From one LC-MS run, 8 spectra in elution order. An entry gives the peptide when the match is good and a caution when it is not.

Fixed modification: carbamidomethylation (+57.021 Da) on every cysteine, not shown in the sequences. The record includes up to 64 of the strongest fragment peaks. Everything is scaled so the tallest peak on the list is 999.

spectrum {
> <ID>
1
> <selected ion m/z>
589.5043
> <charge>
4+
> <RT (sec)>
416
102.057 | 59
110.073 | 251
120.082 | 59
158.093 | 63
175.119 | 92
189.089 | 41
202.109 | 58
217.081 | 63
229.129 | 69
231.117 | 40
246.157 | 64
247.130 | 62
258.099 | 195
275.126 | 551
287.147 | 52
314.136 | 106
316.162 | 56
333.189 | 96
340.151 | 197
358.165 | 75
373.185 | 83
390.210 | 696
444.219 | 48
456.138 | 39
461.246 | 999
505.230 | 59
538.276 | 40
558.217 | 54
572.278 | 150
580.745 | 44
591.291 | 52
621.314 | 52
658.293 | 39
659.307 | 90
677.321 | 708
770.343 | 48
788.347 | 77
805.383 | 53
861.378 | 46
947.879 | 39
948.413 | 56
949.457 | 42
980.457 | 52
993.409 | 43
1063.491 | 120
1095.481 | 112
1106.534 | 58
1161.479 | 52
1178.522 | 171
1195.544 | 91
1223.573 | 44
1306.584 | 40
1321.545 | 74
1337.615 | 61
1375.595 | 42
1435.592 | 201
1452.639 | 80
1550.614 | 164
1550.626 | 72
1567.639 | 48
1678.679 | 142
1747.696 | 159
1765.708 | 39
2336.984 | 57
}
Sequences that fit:
1. HHT[+79.9663]FSFRPSSGNDQSEAGSAR [likely, 75%]
2. HHTFS[+79.9663]FRPSSGNDQSEAGSAR [long shot, 15%]
Neutral mass: 2353.988 Da
Matched peaks (best match): 461.246 is y5; 677.321 is y7; 390.210 is y4; 275.126 is b2; 110.073 is H immonium; 1435.592 is b12; 1550.614 is b13; 1747.696 is b15-18; 572.278 is y6-18; 1678.679 is b14; 333.189 is y3; 175.119 is y1; 659.307 is y7-18; 373.185 is y4-17; 1452.639 is b13-98; 788.347 is y8-17; 358.165 is b3-98; 1321.545 is b11; 229.129 is y2-17; 246.157 is y2; 217.081 is SE internal; 158.093 is y1-17; 247.130 is a2; 1337.615 is b12-98; 120.082 is F immonium; 102.057 is E immonium; 505.230 is b4-98; 316.162 is y3-17; 558.217 is PSSGND internal; 805.383 is y8; 1161.479 is y12-17; 444.219 is y5-17; 1223.573 is b11-98; 993.409 is b7; 189.089 is SE-28 internal; 538.276 is FSFR internal; 456.138 is b3; 1765.708 is b15; 947.879 is b16(2+)

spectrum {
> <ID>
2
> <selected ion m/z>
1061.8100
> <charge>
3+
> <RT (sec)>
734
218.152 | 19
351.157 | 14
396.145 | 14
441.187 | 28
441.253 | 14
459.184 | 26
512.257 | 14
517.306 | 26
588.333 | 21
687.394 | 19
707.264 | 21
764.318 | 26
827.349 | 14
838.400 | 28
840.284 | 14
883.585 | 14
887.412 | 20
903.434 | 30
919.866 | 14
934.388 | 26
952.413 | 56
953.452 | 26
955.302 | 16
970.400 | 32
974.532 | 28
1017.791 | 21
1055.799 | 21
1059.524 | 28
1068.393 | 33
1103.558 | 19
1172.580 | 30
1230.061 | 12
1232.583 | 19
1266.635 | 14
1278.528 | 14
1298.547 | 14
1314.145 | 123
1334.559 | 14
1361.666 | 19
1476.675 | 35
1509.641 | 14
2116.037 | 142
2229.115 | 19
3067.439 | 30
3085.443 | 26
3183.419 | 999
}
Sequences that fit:
1. S[+79.9663]TSSNPADDIPLTEAKDEEEASEVAGLEAK [long shot, 35%]
2. STS[+79.9663]SNPADDIPLTEAKDEEEASEVAGLEAK [long shot, 25%]
3. STSS[+79.9663]NPADDIPLTEAKDEEEASEVAGLEAK [long shot, 20%]
4. ST[+79.9663]SSNPADDIPLTEAKDEEEASEVAGLEAK [long shot, 15%]
Neutral mass: 3182.408 Da
Matched peaks (best match): 3183.419 is p; 2116.037 is y20; 1314.145 is y25(2+); 1476.675 is y14; 1068.393 is b10; 970.400 is b10-98; 1172.580 is y22(2+); 838.400 is y16(2+); 974.532 is y10; 953.452 is y18(2+); 459.184 is b5-98; 517.306 is y5; 588.333 is y6; 707.264 is b7-18; 1055.799 is p-18(3+); 2229.115 is y21; 218.152 is y2; 687.394 is y7; 1103.558 is y11; 1232.583 is y12; 1361.666 is y13; 955.302 is b9; 1278.528 is b12; 840.284 is b8; 1298.547 is b24(2+); 1230.061 is y23(2+)

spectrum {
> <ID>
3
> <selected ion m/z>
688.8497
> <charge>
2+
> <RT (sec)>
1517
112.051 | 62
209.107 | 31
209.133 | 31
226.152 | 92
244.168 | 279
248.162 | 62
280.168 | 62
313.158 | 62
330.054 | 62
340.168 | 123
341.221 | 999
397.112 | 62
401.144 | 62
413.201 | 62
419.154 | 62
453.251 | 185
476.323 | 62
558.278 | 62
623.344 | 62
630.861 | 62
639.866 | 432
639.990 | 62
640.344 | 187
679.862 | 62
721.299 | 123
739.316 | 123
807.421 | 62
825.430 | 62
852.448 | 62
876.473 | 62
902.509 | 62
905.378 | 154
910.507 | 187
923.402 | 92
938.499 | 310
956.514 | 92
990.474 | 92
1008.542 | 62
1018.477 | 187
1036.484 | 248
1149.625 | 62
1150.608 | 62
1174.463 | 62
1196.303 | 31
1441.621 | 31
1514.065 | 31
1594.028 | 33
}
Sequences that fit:
1. RNS[+79.9663]ISTPSLPPK [very likely, 85%]
2. RNSIST[+79.9663]PSLPPK [long shot, 10%]
Bond coverage: 4 of 11
Neutral mass: 1375.685 Da
Matched peaks (best match): 341.221 is y3; 639.866 is p-98(2+); 938.499 is b9-98; 244.168 is y2; 1036.484 is b9; 1018.477 is b9-18; 453.251 is b4-98; 905.378 is b8-18; 340.168 is b3-98; 721.299 is b6-18; 739.316 is b6; 226.152 is y2-18; 923.402 is b8; 825.430 is b8-98

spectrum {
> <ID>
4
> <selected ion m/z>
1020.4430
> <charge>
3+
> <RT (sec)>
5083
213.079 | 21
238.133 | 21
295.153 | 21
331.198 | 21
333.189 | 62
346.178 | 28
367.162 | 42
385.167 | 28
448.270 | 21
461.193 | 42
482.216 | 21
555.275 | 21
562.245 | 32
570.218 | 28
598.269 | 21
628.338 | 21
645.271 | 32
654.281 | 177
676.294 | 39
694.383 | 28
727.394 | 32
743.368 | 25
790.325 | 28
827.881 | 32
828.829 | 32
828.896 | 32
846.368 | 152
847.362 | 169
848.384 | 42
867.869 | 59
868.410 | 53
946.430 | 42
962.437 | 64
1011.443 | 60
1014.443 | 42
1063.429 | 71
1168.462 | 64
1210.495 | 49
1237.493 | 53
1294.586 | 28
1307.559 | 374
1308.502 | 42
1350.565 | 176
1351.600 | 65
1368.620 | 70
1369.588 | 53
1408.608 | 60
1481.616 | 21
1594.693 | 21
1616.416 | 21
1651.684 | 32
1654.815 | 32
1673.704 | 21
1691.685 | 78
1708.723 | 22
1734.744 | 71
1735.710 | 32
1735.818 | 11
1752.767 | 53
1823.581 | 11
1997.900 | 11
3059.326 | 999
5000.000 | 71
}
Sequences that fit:
1. VNDQYGRS[+79.9663]PASLPDATPFTDGGGGGGGDTGR [likely, 65%]
2. VNDQY[+79.9663]GRSPASLPDATPFTDGGGGGGGDTGR [long shot, 25%]
Neutral mass: 3058.307 Da
Matched peaks (best match): 3059.326 is p; 1307.559 is y15; 654.281 is y15(2+); 1350.565 is b12-18; 847.362 is y11; 846.368 is y19(2+); 1691.685 is y19; 1063.429 is y13; 1734.744 is b16-18; 1368.620 is b12; 1351.600 is b12-17; 1168.462 is b10; 333.189 is y3; 1408.608 is y16; 867.869 is b16-18(2+); 1237.493 is b11-18; 1752.767 is b16; 1210.495 is y14; 367.162 is y9(2+); 946.430 is y21(2+); 1014.443 is p-18(3+); 676.294 is y8; 1735.710 is b16-17; 562.245 is y6; 645.271 is y15-18(2+); 827.881 is b16-98(2+); 1651.684 is b15; 1654.815 is b16-98; 346.178 is TPF internal; 385.167 is PDAT internal; 790.325 is y10; 1594.693 is y18; 482.216 is PDATP internal; 1673.704 is y19-18

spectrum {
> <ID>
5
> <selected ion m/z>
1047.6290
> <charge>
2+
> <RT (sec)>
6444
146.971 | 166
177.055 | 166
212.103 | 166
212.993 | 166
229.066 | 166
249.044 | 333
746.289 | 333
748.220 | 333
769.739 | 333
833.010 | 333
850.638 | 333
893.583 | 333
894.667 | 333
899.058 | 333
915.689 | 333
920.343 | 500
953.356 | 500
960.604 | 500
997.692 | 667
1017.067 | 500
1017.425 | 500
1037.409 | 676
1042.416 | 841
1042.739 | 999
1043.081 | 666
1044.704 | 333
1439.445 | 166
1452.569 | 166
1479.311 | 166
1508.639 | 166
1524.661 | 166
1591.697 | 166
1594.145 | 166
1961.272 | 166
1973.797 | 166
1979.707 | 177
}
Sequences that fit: unknown
Neutral mass: 2093.243 Da

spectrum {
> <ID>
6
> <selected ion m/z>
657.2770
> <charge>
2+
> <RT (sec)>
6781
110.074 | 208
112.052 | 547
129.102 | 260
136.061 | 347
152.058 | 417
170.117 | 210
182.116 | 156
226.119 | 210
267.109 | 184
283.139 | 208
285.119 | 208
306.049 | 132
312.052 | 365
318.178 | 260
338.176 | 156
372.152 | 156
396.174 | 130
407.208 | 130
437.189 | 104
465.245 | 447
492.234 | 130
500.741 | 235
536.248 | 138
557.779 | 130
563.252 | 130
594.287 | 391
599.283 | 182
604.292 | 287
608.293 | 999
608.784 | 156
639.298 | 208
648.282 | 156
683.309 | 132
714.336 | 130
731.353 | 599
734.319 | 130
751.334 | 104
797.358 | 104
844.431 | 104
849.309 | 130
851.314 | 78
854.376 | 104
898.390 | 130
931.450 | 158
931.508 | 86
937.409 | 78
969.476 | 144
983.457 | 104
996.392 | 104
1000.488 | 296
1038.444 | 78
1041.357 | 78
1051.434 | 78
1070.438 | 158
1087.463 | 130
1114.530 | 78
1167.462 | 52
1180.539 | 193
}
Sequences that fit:
1. TNS[+79.9663]SLHEFGNK [very likely, 90%]
2. TNSS[+79.9663]LHEFGNK [long shot, 5%]
3. T[+79.9663]NSSLHEFGNK [long shot, 5%]
Bond coverage: 7 of 10
Neutral mass: 1312.539 Da
Matched peaks (best match): 608.293 is p-98(2+); 731.353 is y6; 465.245 is y4; 594.287 is y5; 1000.488 is y9-98; 129.102 is y1-18; 318.178 is y3; 500.741 is y9-98(2+); 110.074 is H immonium; 285.119 is b3-98; 267.109 is HE internal; 931.450 is y8; 338.176 is SLH internal; 372.152 is b4-98; 608.784 is p-98(2+) isotope; 648.282 is p-18(2+); 557.779 is y10-98(2+); 714.336 is y6-17; 849.309 is b7; 898.390 is b8-98; 751.334 is b7-98; 844.431 is y7; 996.392 is b8; 1114.530 is y10-98; 1167.462 is b10

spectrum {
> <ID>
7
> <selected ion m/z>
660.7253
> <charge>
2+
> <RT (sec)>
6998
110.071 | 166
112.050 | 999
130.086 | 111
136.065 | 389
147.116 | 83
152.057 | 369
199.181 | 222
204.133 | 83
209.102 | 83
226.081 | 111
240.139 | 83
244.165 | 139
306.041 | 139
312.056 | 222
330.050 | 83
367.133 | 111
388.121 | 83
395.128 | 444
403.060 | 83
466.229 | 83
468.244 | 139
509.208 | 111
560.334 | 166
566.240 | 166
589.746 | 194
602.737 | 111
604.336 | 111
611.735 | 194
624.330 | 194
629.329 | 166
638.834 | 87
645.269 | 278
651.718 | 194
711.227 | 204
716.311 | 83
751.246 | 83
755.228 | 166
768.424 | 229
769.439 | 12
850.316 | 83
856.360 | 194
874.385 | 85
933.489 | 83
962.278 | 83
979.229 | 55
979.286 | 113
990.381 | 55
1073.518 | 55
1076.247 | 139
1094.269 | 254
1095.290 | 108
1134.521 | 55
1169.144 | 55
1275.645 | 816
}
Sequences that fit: none found
Neutral mass: 1319.436 Da

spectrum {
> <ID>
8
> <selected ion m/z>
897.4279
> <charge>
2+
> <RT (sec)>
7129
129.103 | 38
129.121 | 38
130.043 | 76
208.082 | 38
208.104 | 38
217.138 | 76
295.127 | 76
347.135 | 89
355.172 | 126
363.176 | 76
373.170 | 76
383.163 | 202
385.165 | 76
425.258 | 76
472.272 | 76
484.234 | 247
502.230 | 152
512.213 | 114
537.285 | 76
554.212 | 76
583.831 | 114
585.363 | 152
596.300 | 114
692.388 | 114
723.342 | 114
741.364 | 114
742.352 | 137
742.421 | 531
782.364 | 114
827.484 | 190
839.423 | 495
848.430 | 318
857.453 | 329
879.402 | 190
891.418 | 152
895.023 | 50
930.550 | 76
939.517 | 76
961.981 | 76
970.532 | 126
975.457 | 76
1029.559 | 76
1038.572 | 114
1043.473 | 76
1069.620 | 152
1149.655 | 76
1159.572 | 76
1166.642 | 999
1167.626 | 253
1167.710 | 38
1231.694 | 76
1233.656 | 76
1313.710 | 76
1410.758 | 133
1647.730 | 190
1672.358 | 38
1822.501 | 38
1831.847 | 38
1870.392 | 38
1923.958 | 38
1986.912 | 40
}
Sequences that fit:
1. [+42.0106]-SSS[+79.9663]PFPVLDNRPIDK [toss-up, 45%]
2. [+42.0106]-S[+79.9663]SSPFPVLDNRPIDK [long shot, 35%]
3. [+42.0106]-SS[+79.9663]SPFPVLDNRPIDK [long shot, 15%]
Neutral mass: 1792.841 Da
Matched peaks (best match): 1166.642 is y10; 742.421 is y6; 839.423 is b8-98; 857.453 is y7; 848.430 is p-98(2+); 1167.626 is y10 isotope; 383.163 is b4-98; 1647.730 is b14; 1069.620 is y9; 1410.758 is y12; 970.532 is y8; 583.831 is y10(2+); 472.272 is y4; 1149.655 is y10-17; 1313.710 is y11; 129.103 is y1-18

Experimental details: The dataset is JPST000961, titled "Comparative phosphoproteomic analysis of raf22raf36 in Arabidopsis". Organism(s): Arabidopsis thaliana. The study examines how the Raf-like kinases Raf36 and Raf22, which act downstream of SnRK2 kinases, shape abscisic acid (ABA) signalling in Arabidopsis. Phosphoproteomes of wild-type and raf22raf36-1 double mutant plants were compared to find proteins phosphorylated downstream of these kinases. Peptides were generated by digestion with trypsin. These spectra were measured on TripleTOF 5600.